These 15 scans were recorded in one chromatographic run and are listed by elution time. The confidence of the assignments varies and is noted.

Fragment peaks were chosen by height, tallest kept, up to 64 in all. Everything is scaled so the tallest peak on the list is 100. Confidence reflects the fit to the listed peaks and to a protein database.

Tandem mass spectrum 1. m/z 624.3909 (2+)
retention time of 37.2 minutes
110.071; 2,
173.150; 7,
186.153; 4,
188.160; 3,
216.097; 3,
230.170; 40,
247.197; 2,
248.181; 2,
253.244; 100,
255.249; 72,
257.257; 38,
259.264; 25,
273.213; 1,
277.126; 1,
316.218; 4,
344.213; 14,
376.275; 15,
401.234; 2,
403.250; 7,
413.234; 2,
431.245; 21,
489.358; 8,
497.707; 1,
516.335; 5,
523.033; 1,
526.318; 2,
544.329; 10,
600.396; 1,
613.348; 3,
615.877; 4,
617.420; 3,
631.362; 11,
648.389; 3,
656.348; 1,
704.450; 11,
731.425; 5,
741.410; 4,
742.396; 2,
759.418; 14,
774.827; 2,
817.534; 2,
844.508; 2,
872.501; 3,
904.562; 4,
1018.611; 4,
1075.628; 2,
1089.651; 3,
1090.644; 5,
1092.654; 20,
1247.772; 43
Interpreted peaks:
whole tag 230.17
a1 316.22
b1 344.21
y1 376.28
a2 403.25
b2-H2O 413.23
b2 431.25
y2 489.36
a3 516.34
b3-H2O 526.32
b3 544.33
y3-NH3 600.40
b4-H2O 613.35
parent-NH3^2 615.88
y3 617.42
b4 631.36
y4 704.45
a5 731.43
b5-H2O 741.41
b5-NH3 742.40
b5 759.42
y5 817.53
a6 844.51
b6 872.50
y6 904.56
parent 1247.77
Top candidate: (tmt)-NSISQIK(tmt), 0.99
PTMs: a TMT 6/10/11-plex tag on the N-terminus and a TMT 6/10/11-plex tag on K7 | Error: +1.7 ppm | Bond coverage: 6 of 6 | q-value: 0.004 | Observed mass: 1246.767 Da

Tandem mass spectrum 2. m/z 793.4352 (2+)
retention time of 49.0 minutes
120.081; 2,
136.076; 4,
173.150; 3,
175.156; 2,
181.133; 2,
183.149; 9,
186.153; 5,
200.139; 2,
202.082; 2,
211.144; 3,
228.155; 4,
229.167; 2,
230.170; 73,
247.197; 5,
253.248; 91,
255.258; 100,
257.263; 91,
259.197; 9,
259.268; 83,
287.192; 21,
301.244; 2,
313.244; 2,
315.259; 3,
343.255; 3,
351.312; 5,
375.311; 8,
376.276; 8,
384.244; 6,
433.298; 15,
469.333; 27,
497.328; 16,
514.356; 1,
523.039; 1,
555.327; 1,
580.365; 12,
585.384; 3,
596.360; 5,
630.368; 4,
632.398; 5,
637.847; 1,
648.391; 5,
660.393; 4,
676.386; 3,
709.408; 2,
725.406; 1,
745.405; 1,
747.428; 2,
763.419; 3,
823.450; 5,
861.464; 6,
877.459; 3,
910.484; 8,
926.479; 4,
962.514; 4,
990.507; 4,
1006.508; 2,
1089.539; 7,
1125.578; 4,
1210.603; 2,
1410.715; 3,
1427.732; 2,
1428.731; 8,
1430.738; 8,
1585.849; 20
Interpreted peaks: none
Top candidate: unknown
Observed mass: 1584.856 Da

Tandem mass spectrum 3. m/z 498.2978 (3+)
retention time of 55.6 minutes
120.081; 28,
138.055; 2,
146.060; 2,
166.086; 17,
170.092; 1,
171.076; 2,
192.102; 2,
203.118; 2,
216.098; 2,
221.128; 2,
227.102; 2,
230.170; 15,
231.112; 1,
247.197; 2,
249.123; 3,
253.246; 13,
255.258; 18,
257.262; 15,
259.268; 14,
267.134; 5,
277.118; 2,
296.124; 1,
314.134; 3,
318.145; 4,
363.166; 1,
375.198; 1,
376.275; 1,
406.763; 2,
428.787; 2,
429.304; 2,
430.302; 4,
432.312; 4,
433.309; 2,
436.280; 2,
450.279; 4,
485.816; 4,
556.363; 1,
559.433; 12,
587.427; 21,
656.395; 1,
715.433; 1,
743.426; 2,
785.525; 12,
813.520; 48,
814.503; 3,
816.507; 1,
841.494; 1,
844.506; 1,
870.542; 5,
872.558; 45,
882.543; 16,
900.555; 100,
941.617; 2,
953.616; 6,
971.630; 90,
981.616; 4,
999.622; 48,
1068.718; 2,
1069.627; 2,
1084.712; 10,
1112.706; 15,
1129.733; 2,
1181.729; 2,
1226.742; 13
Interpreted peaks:
imm F 120.08
y1 166.09
int(NT) 216.10
int(PE) 227.10
whole tag 230.17
y2-H2O 249.12
y2 267.13
int(PES-H2O) 296.12
int(PES) 314.13
y3-H2O 363.17
a1 559.43
b1 587.43
a3 785.53
b3 813.52
a4 872.56
b4-H2O 882.54
b4 900.56
a5 971.63
b5-H2O 981.62
b5 999.62
a6 1084.71
b6 1112.71
b7 1226.74
Top candidate: (tmt)-K(tmt)PESVLNTF, 0.99
PTMs: a TMT 6/10/11-plex tag on the N-terminus and a TMT 6/10/11-plex tag on K1 | Error: +0.9 ppm | Bond coverage: 7 of 8 | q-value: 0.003 | Observed mass: 1491.872 Da | Specificity: one end was not made by the enzyme

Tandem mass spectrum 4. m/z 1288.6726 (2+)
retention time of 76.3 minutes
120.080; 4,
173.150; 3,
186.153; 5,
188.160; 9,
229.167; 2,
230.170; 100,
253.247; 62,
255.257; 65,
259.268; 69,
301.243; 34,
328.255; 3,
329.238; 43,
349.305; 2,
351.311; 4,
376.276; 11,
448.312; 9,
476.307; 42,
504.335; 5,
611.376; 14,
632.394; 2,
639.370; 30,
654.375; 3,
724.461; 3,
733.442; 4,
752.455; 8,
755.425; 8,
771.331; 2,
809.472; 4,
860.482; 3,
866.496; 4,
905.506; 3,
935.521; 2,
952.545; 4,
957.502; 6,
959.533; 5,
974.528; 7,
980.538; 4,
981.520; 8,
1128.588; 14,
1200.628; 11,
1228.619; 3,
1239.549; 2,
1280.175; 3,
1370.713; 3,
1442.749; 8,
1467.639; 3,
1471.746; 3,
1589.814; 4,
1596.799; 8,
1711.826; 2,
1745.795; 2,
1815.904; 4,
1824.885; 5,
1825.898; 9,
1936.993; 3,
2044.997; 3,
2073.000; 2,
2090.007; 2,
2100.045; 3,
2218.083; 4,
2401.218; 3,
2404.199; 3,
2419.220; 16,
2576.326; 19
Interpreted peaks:
imm F 120.08
whole tag 230.17
a1 301.24
b1 329.24
y1 376.28
a2 448.31
b2 476.31
y2 504.34
a3 611.38
y3 632.39
b3 639.37
a4 724.46
y4 733.44
b4 752.46
b5 809.47
b6 866.50
a7 952.55
b7 980.54
y6 981.52
y7 1128.59
parent-NH3^2 1280.18
y9 1370.71
y11 1596.80
y14 1824.89
b14-H2O 1825.90
b16 2073.00
parent 2576.33
Top candidate: (tmt)-VFYLGGNPEIEFPETQQK(tmt) + a sodium ion in place of a proton (+21.982 Da) (site open), 0.90
Observed mass: 2575.331 Da

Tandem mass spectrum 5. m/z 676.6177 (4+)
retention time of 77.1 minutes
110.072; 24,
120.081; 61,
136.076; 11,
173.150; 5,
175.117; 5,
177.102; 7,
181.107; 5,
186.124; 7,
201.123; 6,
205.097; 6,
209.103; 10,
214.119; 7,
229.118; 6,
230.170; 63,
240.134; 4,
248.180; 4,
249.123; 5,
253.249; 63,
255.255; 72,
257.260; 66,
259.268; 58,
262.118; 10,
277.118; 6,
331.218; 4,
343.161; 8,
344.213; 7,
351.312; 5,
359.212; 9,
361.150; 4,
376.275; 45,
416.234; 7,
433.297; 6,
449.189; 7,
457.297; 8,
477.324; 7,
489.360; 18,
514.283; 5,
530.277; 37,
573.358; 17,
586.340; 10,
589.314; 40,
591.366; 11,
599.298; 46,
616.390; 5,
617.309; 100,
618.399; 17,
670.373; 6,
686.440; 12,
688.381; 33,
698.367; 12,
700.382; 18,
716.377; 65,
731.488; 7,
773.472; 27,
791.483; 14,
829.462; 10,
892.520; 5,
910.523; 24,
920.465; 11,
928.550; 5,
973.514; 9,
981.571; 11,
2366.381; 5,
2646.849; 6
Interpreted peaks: none
Top candidate: no reliable match
Observed mass: 2702.442 Da

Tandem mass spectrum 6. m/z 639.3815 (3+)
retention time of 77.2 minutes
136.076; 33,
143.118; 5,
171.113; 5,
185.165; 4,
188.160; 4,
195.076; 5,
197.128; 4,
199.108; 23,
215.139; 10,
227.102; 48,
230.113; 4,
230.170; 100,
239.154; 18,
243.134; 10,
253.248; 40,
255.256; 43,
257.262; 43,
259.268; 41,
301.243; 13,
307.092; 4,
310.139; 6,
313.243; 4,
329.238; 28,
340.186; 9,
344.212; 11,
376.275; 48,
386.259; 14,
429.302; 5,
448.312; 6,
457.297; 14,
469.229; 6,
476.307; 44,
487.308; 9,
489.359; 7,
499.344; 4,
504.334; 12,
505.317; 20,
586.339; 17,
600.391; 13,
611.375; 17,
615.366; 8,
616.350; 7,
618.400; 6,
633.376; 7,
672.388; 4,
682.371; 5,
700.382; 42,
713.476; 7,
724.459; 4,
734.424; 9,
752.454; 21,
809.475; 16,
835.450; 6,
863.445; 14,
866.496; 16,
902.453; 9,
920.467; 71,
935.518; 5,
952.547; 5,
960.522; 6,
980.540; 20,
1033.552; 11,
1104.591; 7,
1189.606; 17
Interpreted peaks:
imm Y 136.08
whole tag 230.17
b1 344.21
y1 376.28
a2 429.30
b2 457.30
y2 489.36
b3 586.34
y3 600.39
parent-H2O^3 633.38
a4 672.39
b4-H2O 682.37
b4 700.38
y4 713.48
a5 835.45
b5 863.45
b6-H2O 902.45
b6 920.47
b7 1033.55
b8 1104.59
Top candidate: (tmt)-NIENYGLAVLE(-h2o)IK(tmt), 0.80
Observed mass: 1915.123 Da

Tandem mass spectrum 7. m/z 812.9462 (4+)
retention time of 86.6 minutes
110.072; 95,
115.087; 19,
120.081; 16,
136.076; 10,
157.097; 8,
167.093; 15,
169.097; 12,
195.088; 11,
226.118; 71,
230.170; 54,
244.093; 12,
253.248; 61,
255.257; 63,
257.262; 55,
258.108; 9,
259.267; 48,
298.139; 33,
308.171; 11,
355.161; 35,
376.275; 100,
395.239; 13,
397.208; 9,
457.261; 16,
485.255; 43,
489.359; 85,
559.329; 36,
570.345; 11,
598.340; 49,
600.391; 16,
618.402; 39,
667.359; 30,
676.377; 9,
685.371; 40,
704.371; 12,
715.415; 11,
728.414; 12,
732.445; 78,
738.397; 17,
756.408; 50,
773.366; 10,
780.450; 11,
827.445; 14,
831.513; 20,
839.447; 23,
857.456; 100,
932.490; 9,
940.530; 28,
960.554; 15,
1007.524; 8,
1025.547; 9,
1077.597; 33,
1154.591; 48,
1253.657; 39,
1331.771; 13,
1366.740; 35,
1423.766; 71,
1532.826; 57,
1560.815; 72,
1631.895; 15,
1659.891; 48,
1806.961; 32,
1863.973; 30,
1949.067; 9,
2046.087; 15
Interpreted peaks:
imm H 110.07
imm F 120.08
int(GH-CO) 167.09
int(PA) 169.10
int(GH) 195.09
int(PQ) 226.12
whole tag 230.17
int(NE) 244.09
int(QE) 258.11
int(PAE) 298.14
int(LGH) 308.17
int(PQE) 355.16
y1 376.28
int(PAEV) 397.21
a3 457.26
b3 485.26
y2 489.36
a4 570.35
b4 598.34
y3-H2O 600.39
y3 618.40
b5-H2O 667.36
b5 685.37
y4-NH3 715.42
a6 728.41
y4 732.45
b6-H2O 738.40
b6 756.41
y5 831.51
b7-H2O 839.45
b7 857.46
b17^2 932.49
y6 960.55
b9 1025.55
b10 1154.59
b11 1253.66
b12 1366.74
b13 1423.77
a14 1532.83
b14 1560.82
a15 1631.90
b15 1659.89
b16 1806.96
b17 1863.97
b19-H2O 2046.09
Top candidate: (tmt)-D(-h2o)SAISATPAEVLGHVFGLSPQEVNELK(tmt), 0.50; else (tmt)-DS(-h2o)AISATPAEVLGHVFGLSPQEVNELK(tmt), 0.40
Observed mass: 3247.756 Da

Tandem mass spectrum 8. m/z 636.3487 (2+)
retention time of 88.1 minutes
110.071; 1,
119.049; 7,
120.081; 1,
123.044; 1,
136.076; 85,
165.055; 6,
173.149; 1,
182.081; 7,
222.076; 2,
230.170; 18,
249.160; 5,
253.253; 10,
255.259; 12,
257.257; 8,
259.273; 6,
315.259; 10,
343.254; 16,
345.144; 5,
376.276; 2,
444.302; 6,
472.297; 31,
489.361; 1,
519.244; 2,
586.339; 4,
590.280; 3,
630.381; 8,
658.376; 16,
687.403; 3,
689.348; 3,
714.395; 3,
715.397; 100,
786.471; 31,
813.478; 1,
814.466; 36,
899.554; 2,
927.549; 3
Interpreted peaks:
imm Y 136.08
y1 182.08
whole tag 230.17
a1 315.26
b1 343.25
y2 345.14
a2 444.30
b2 472.30
a3 630.38
b3 658.38
a4 687.40
b4 715.40
a5 786.47
b5 814.47
a6 899.55
b6 927.55
Top candidate: (tmt)-LEWGVLYY, 0.99
PTMs: a TMT 6/10/11-plex tag on the N-terminus | Error: +2.2 ppm | Bond coverage: 7 of 7 | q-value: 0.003 | Observed mass: 1270.683 Da | Specificity: one end was not made by the enzyme

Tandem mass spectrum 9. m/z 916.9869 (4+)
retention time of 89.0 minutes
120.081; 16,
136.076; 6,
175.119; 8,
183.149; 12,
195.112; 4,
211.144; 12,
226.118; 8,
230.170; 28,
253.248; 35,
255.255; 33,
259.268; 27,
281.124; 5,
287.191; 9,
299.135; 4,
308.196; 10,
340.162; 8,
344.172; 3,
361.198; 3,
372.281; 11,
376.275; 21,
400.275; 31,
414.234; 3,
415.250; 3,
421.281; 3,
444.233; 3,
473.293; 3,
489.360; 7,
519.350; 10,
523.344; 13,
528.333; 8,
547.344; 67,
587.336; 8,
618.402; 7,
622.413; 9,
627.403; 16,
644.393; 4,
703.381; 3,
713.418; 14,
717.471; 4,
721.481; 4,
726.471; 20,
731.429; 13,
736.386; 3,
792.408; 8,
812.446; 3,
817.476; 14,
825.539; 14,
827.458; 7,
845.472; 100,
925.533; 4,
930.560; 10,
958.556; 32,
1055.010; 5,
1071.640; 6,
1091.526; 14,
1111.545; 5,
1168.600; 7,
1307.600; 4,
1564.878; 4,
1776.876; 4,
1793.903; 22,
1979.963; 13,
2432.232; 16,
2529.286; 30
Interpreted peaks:
imm F 120.08
imm Y 136.08
y1 175.12
int(IP-CO) 183.15
int(PP) 195.11
int(IP) 211.14
whole tag 230.17
int(PSN-H2O) 281.12
b1 287.19
int(PSN) 299.14
int(IPP) 308.20
y2-NH3 344.17
y2 361.20
a2 372.28
b2 400.28
int(IIPP) 421.28
y3-CH4SO 444.23
int(DK(tmt)) 473.29
a3 519.35
b3 547.34
b4 644.39
int(DK(tmt)ET) 703.38
b5-H2O 713.42
b5 731.43
a6 817.48
b6-H2O 827.46
b6 845.47
a7 930.56
b7 958.56
b8 1071.64
y8-CH4SO 1091.53
y10-CH4SO 1307.60
y12-CH4SO 1793.90
y14-CH4SO 1979.96
y18-CH4SO 2432.23
y19-CH4SO 2529.29
Top candidate: (tmt)-GIFPSNIIPPLIEADK(tmt)ETDEQNYLM(ox)WR with an M+1 precursor, 0.70; else (tmt)-GIFPSNIIP(ox)PLIEADK(tmt)ETDEQNYLMWR with an M+1 precursor, 0.05; else (tmt)-GIFPSNIIPP(ox)LIEADK(tmt)ETDEQNYLMWR with an M+1 precursor, 0.05
Observed mass: 3663.918 Da (M+1 peak)

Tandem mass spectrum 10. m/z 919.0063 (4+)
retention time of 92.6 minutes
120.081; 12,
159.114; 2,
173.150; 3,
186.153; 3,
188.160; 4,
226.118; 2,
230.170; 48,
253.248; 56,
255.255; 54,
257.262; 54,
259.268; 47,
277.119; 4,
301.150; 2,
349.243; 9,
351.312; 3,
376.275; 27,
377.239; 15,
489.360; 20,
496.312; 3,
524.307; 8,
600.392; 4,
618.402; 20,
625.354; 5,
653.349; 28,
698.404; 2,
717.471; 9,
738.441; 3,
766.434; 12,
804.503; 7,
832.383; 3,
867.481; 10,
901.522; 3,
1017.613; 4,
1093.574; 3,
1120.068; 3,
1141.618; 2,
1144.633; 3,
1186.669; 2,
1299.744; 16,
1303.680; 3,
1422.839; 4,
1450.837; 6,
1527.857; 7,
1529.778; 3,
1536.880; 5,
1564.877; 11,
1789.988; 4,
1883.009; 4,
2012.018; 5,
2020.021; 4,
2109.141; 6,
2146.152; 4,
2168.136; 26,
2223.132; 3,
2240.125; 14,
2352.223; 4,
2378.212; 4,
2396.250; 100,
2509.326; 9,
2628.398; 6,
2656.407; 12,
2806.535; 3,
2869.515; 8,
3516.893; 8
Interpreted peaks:
imm F 120.08
int(PQ) 226.12
whole tag 230.17
int(FE) 277.12
int(VNS) 301.15
a1 349.24
y1 376.28
b1 377.24
y2 489.36
a2 496.31
b2 524.31
y3-H2O 600.39
y3 618.40
a3 625.35
b3 653.35
int(PEK(tmt)N) 698.40
y4 717.47
a4 738.44
b4 766.43
y5 804.50
b5 867.48
y6-NH3 901.52
y7 1017.61
b7 1093.57
a8 1422.84
b8 1450.84
a9 1536.88
b9 1564.88
b11 1789.99
y16 2109.14
b14 2168.14
b16 2396.25
b17 2509.33
a18 2628.40
b18 2656.41
y20 2806.54
b20 2869.52
Top candidate: (tmt)-FFEITPEK(tmt)NPQLQDLDIFVNSVEIK(tmt) plus a sodium ion in place of a proton (+21.982 Da), site not determined, 0.90
Observed mass: 3671.996 Da

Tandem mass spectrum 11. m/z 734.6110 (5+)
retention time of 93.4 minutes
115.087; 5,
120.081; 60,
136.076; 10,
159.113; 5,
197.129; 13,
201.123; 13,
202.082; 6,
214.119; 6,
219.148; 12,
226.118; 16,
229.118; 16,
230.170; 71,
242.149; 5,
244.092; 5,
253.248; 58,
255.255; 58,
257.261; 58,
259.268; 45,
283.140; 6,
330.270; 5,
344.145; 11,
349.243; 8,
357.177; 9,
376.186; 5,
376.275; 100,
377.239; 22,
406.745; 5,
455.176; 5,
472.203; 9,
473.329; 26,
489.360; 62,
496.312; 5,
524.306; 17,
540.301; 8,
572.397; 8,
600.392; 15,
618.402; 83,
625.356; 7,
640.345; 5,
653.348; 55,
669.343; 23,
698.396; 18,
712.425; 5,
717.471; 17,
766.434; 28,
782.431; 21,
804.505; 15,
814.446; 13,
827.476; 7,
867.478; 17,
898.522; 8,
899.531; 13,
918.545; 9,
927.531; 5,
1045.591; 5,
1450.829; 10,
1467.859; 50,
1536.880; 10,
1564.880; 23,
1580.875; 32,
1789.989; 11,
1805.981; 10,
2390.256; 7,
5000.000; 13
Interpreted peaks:
imm F 120.08
whole tag 230.17
int(DLD) 344.15
a1 349.24
int(LQD) 357.18
int(DLF) 376.19
y1 376.28
b1 377.24
int(QDLD) 472.20
y2 489.36
a2 496.31
b2 524.31
a3 625.36
b3 653.35
b4 766.43
b5 867.48
b8 1450.83
a9 1536.88
b9 1564.88
Top candidate: (tmt)-FFELTPEK(tmt)NQQLQDLDLFVNSVDLK(tmt) with an M+1 precursor, 0.40; else (tmt)-FFEITPEK(tmt)NQQLQDLDIFVNSVDIK(tmt) with an M+1 precursor, 0.40
Observed mass: 3668.019 Da (M+1 peak)

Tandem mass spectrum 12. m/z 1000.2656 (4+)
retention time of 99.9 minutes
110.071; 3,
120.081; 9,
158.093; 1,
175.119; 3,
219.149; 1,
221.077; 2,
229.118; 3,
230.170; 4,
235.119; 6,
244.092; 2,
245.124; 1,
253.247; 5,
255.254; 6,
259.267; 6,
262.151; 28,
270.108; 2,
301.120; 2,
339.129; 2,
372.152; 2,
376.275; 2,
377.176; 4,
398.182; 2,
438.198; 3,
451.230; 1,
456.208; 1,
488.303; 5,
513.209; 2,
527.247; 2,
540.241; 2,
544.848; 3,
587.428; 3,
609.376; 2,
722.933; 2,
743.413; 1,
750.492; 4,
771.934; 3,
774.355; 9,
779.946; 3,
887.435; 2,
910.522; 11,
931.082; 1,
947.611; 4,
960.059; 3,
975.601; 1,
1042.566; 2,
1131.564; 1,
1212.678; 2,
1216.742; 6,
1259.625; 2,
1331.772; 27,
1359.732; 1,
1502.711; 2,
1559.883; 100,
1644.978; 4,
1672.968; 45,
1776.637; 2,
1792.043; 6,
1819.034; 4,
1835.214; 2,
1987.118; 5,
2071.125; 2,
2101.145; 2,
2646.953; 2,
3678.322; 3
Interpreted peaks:
imm H 110.07
imm F 120.08
y1-NH3 158.09
y1 175.12
int(DL) 229.12
whole tag 230.17
int(PH) 235.12
int(QD) 244.09
y2-NH3 245.12
y2 262.15
int(NEGA) 372.15
y3 377.18
int(PHY) 398.18
b4^2 488.30
int(PHYN[+0.9840]) 513.21
y4 540.24
b5^2 544.85
b1 587.43
b8^2 722.93
b2 750.49
b9-NH3^2 771.93
y6 774.36
y7 887.44
b11^2 910.52
a4 947.61
b12^2 960.06
b4 975.60
y9 1131.56
b6 1216.74
y11 1259.63
b7 1331.77
y13 1502.71
b9 1559.88
a10 1644.98
b10 1672.97
Top candidate: [+229.1629]-K[+229.1629]YPQLQDLDLFVSC[+45.9877]VEINEGALMLPHYN[+0.9840]SR, 0.90
Observed mass: 3997.033 Da

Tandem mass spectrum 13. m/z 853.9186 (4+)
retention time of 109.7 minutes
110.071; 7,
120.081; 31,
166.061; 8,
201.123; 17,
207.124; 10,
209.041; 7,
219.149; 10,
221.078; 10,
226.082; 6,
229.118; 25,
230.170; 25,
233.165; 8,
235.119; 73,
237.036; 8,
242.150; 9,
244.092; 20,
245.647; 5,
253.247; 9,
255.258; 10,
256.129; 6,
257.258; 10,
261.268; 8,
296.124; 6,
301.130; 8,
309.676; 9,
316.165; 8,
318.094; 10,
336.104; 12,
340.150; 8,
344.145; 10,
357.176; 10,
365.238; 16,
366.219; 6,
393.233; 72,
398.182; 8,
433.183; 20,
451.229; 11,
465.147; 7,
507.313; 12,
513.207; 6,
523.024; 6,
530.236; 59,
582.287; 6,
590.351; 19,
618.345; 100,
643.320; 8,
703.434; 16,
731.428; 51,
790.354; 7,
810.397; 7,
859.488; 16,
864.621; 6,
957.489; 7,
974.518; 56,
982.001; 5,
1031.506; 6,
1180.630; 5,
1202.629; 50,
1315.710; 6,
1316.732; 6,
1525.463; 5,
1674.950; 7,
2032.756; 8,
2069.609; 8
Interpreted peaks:
imm H 110.07
imm F 120.08
int(DL-CO) 201.12
int(PH-CO) 207.12
int(SC[+45.9877]-CO) 209.04
int(DL) 229.12
whole tag 230.17
int(PH) 235.12
int(SC[+45.9877]) 237.04
int(QL) 242.15
int(QD) 244.09
y2 296.12
int(HY) 301.13
int(VSC[+45.9877]-H2O) 318.09
int(VSC[+45.9877]) 336.10
int(DLD) 344.15
int(LQD) 357.18
a1 365.24
b1 393.23
int(PHY) 398.18
y3 433.18
int(SC[+45.9877]VE) 465.15
y4-NH3 513.21
y4 530.24
int(PQLQD) 582.29
a3 590.35
b3 618.35
y5 643.32
a4 703.43
b4 731.43
y6 790.35
b5 859.49
b6-NH3 957.49
b6 974.52
y9 1031.51
b8 1202.63
b9 1315.71
Top candidate: [+229.1629]-YPQLQDLDLFVSC[+45.9877]VEINEGALM[+15.9949]LPHYN, 0.90
Observed mass: 3411.645 Da

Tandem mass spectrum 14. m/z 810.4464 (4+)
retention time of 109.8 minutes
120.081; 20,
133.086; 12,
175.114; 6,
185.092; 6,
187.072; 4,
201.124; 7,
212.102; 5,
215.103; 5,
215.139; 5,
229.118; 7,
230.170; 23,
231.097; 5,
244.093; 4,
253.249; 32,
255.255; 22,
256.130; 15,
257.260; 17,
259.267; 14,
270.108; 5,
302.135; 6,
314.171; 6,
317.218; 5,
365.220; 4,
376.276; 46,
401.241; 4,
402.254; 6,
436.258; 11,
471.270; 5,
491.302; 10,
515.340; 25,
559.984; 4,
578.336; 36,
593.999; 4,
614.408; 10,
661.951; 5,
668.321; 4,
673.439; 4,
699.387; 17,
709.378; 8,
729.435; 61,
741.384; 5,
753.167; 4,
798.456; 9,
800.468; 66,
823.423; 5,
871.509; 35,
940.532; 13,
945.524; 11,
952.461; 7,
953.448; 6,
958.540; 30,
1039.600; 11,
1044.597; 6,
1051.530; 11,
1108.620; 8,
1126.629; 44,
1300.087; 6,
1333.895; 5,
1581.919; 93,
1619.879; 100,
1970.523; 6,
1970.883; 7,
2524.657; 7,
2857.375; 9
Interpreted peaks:
int(DA) 187.07
int(SL) 201.12
int(VD) 215.10
int(LT) 215.14
int(VE) 229.12
whole tag 230.17
int(TE) 231.10
int(EN) 244.09
int(TEA) 302.14
y1 376.28
b2 402.25
y2 491.30
b3 515.34
y3 578.34
b4 614.41
y4 709.38
b5 729.44
b6 800.47
y5 823.42
b7 871.51
b8-H2O 940.53
y6 952.46
b8 958.54
b9-H2O 1039.60
y7 1051.53
b10-H2O 1126.63
Top candidate: (tmt)-TALVDAASVSLLLTTTEASIVENMSDK(tmt) with an M+1 precursor, 0.99
PTMs: a TMT 6/10/11-plex tag on the N-terminus and a TMT 6/10/11-plex tag on K27 | Bond coverage: 14 of 26 | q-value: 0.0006 | Observed mass: 3237.756 Da (M+1 peak)

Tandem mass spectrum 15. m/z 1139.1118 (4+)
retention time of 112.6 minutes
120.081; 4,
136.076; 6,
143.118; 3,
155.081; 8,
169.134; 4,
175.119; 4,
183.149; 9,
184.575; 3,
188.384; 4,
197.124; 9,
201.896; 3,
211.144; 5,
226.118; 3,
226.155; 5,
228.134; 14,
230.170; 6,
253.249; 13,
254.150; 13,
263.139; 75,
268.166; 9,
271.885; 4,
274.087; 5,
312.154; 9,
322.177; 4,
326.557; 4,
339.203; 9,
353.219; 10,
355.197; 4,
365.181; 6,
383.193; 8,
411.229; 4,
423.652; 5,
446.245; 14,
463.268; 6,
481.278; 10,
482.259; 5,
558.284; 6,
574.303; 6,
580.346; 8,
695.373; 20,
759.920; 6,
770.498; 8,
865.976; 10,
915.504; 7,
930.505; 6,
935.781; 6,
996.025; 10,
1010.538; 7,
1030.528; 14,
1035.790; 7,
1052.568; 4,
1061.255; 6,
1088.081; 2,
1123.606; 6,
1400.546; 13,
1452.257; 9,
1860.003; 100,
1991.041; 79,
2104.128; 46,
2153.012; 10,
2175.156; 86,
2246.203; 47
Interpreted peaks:
imm F 120.08
int(PI-CO) 183.15
int(PI) 211.14
int(QP) 226.12
int(VQ) 228.13
whole tag 230.17
y2 263.14
int(PVA) 268.17
int(VDP) 312.15
int(QPI) 339.20
int(DPVA) 383.19
b2 446.25
b3 574.30
b11^2 865.98
b6 915.50
b12^2 930.51
b13^2 996.03
b7 1030.53
b14^2 1052.57
b15^2 1088.08
b16^2 1123.61
b12 1860.00
b13 1991.04
b14 2104.13
b15 2175.16
b16 2246.20
Top candidate: (tmt)-TDQIEVDK(tmt)ETLEMLAALGMSEIP(ox)GVVQVDPVAVQPIPF, 0.60; else (tmt)-TDQIEVDK(tmt)ETLEMLAALGM(ox)SEIPGVVQVDPVAVQPIPF, 0.20
Observed mass: 4552.418 Da

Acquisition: Organism: Lathyrus oleraceus subsp. oleraceus. Recorded for this sample: material: seed protein isolate. Digest: trypsin. The measurements were made on Q Exactive.